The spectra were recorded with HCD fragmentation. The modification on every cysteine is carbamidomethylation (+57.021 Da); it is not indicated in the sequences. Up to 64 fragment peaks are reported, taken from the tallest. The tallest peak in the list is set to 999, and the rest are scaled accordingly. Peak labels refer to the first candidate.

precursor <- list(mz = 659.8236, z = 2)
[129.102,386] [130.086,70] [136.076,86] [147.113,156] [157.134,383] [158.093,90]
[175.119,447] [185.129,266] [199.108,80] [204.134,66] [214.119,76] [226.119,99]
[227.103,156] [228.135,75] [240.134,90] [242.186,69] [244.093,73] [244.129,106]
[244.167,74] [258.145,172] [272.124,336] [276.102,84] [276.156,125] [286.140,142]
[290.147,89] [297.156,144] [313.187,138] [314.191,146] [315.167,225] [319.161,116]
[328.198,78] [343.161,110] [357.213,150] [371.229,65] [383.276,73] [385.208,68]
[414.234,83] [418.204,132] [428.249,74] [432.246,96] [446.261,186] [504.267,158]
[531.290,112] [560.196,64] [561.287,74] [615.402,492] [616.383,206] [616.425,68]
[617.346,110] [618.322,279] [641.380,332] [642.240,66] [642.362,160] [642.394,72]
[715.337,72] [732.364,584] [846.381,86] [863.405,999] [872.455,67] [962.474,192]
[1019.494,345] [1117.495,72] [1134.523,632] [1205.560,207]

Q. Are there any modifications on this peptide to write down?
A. Yes. Modification entry: deamidation on N3.

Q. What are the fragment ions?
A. 175.12: y1 | 290.15: y2 | 418.20: y3 | 531.29: y4 | 618.32: y5 | 732.36: y6 | 863.41: y7 | 962.47: y8 | 1019.49: y9 | 1134.52: y10 | 1205.56: y11 | 185.13: b2 | 158.09: y1-NH3 | 715.34: y6-NH3 | 846.38: y7-NH3 | 1117.50: y10-NH3 | 157.13: a2 | 244.09: QD internal | 272.12: N(deam)GV internal | 297.16: NSL-H2O internal | 315.17: NSL internal | 343.16: AN(deam)GV internal

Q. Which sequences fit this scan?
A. LAN(deam)GVMNSLQDR
Assignment confidence: very strong, 99%

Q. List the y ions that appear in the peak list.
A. y1, y2, y3, y4, y5, y6, y7, y8, y9, y10 and y11.

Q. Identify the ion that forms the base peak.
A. The signal at m/z 863.405 corresponds to y7, namely the last 7 residues (MNSLQDR), charge 1+.

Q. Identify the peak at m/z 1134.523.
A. m/z 1134.523 = y10; the last 10 residues (NGVMNSLQDR), charge 1+.

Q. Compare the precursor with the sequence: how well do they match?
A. theoretical_mz=659.8246; error=-1.6 ppm.